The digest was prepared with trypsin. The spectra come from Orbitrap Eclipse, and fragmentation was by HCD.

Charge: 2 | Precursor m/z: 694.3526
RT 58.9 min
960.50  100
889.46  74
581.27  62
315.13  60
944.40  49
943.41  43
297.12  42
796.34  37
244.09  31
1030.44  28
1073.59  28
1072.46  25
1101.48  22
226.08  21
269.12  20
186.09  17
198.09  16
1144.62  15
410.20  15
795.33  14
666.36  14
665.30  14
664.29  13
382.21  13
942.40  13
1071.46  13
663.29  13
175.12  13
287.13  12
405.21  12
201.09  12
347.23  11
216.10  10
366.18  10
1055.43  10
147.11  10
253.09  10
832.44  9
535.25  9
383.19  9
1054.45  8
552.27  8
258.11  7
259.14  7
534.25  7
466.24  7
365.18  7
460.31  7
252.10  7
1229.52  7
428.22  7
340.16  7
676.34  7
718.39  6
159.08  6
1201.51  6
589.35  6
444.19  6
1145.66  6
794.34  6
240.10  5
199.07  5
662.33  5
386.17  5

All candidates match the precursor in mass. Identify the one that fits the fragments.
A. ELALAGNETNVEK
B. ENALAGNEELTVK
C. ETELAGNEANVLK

B, ENALAGNEELTVK. Matched b and y ions per candidate: 1 for A, 13 for B and 1 for C.

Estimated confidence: firm, 99%
Identified fragments: y1 = 147.11, y3 = 347.23, y4 = 460.31, y5 = 589.35, y6 = 718.39, y7 = 832.44, y8 = 889.46, y9 = 960.50, y10 = 1073.59, y11 = 1144.62, b2 = 244.09, b3 = 315.13, b4 = 428.22, b2-H2O = 226.08, b3-H2O = 297.12, b4-H2O = 410.20, a2 = 216.10, a3 = 287.13, NA internal = 186.09